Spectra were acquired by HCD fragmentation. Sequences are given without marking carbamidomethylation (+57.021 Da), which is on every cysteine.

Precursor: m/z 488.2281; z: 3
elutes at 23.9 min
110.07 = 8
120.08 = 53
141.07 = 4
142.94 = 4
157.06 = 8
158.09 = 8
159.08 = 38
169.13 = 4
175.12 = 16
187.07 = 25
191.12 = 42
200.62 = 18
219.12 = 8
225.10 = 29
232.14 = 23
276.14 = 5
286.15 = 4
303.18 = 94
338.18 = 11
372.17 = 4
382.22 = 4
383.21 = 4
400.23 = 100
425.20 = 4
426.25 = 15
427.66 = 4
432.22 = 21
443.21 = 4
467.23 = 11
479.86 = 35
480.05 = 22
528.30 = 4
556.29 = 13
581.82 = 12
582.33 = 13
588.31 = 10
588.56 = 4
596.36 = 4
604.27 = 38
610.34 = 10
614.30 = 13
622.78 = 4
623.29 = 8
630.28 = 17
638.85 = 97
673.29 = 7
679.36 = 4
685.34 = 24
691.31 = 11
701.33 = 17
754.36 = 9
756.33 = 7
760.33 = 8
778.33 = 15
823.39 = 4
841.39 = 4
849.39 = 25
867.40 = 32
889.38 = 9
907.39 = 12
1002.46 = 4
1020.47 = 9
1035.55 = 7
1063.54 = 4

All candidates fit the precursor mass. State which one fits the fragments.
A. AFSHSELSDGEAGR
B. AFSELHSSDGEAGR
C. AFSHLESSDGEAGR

Option C: AFSHLESSDGEAGR. b and y ions with a match: 10 for A, 10 for B and 14 for C.

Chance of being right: 99%
Peaks accounted for:
110.07 → Imm-H
120.08 → Imm-F
158.09 → y1-NH3
159.08 → int GE-CO
175.12 → y1
187.07 → int GE
191.12 → a2
219.12 → b2
225.10 → int SH
232.14 → y2
286.15 → y3-NH3
303.18 → y3
338.18 → int SHL
372.17 → int FSH
425.20 → b4-H2O
432.22 → y4
443.21 → b4
467.23 → int SHLE
528.30 → a5
556.29 → b5
604.27 → y6
622.78 → y12^2
673.29 → y7-H2O
685.34 → b6
691.31 → y7
754.36 → b7-H2O
760.33 → y8-H2O
778.33 → y8
841.39 → b8-H2O
889.38 → y9-H2O
907.39 → y9
1002.46 → y10-H2O
1020.47 → y10